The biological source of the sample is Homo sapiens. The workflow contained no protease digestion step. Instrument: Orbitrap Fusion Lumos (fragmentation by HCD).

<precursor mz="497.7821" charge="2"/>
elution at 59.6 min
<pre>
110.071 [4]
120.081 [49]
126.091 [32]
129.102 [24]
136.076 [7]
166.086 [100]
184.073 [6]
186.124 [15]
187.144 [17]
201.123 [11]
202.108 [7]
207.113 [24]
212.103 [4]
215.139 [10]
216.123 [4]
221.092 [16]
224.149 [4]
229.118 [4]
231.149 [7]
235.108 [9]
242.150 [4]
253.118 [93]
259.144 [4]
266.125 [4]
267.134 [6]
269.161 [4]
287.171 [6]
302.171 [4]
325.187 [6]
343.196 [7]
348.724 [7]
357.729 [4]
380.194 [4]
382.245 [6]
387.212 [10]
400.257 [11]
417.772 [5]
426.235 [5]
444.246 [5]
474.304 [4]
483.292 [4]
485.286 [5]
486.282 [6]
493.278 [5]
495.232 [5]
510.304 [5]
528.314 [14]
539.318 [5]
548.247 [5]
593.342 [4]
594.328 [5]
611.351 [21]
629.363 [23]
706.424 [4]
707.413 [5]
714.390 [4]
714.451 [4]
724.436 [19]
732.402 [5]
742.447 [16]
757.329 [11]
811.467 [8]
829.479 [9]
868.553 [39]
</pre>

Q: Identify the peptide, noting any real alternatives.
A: GKTIQTISF
Certainty: very high, 99%

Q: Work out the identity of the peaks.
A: 120.081 = F immonium, 166.086 = y_1, 186.124 = b_2, 187.144 = internal-TI-CO, 201.123 = internal-IS, 215.139 = internal-TI, 235.108 = y_2-H2O, 242.150 = internal-IQ, 253.118 = y_2, 269.161 = b_3-H2O, 287.171 = b_3, 302.171 = internal-TIS, 325.187 = internal-TIQ-H2O, 343.196 = internal-TIQ, 382.245 = b_4-H2O, 400.257 = b_4, 444.246 = internal-TIQT, 510.304 = b_5-H2O, 528.314 = b_5, 611.351 = b_6-H2O, 629.363 = b_6, 714.451 = a_7, 724.436 = b_7-H2O, 742.447 = b_7, 811.467 = b_8-H2O, 829.479 = b_8

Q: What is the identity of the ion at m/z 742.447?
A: The peak at m/z 742.447 is the ion b_7, which here means the first 7 residues (GKTIQTI), charge 1+.